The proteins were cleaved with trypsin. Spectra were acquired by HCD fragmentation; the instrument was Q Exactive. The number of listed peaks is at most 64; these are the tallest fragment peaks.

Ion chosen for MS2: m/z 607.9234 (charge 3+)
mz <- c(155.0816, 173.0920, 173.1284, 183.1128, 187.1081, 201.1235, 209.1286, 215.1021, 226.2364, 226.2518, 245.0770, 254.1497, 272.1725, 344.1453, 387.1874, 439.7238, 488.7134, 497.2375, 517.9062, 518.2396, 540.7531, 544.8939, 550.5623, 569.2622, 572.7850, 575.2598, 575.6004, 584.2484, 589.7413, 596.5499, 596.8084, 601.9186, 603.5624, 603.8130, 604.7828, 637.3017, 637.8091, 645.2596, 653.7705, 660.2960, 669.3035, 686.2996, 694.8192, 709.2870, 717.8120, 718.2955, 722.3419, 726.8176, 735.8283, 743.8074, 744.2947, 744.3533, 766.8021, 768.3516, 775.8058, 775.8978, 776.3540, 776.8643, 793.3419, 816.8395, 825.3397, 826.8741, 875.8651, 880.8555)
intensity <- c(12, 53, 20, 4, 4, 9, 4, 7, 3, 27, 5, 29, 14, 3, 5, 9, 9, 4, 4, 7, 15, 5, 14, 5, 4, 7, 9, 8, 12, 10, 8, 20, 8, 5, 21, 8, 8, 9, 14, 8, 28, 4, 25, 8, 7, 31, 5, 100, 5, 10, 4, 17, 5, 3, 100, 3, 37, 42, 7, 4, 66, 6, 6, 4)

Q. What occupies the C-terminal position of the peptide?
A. Arginine (R)

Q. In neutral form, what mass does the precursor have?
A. Computed: 1820.748 Da. Method: (m/z − 1.00728) × 3.

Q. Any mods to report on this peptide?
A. Yes, this peptide has phosphorylation on S11 and oxidation on M12.

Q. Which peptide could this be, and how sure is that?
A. ATVDEQSDRPS[Phospho]M[Oxidation]HPR (99%)

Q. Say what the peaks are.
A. 775.8058 -> b13^2, 726.8176 -> b13-H3PO4^2, 825.3397 -> y13^2, 173.0920 -> b2, 776.3540 -> y13-H3PO4^2, 718.2955 -> y11^2, 254.1497 -> b3-H2O, 669.3035 -> y11-H3PO4^2, 604.7828 -> y10-H3PO4^2, 173.1284 -> internal TV-CO, 601.9186 -> precursor-H2O^3, 540.7531 -> y9-H3PO4^2, 550.5623 -> y13^3, 653.7705 -> y10^2, 272.1725 -> y2, 589.7413 -> y9^2, 155.0816 -> b2-H2O, 488.7134 -> y7^2, 645.2596 -> y10-NH3^2, 201.1235 -> internal TV, 439.7238 -> y7-H3PO4^2, 709.2870 -> y11-H2O^2, 584.2484 -> y14^3, 793.3419 -> y13-CH4SO^2, 215.1021 -> internal VD, 575.2598 -> precursor-H3PO4^3, 826.8741 -> y14-H3PO4^2, 875.8651 -> y14^2, 245.0770 -> internal DE, 766.8021 -> b13-H2O^2, 722.3419 -> y6-H3PO4, 387.1874 -> b4, 183.1128 -> internal TV-H2O, 187.1081 -> internal VD-CO, 497.2375 -> y8-H3PO4^2, 344.1453 -> internal VDE